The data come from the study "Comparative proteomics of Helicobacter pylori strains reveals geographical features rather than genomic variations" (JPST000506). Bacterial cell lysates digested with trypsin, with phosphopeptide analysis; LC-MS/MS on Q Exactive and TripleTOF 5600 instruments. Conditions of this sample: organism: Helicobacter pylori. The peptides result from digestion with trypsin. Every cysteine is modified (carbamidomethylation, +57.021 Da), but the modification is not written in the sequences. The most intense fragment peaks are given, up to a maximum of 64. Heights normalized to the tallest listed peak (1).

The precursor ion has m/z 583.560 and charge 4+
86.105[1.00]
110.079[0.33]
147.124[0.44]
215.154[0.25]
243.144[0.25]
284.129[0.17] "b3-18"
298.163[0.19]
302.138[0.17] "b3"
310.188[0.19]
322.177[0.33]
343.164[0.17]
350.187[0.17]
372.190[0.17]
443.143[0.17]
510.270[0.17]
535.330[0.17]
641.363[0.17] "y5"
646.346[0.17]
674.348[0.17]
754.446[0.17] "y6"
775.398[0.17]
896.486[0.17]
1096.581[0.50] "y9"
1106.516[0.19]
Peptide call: DSVLEELQALHPNMLFALYK - 60%; or another sequence or form - 40%
Observed mass: 2330.211 Da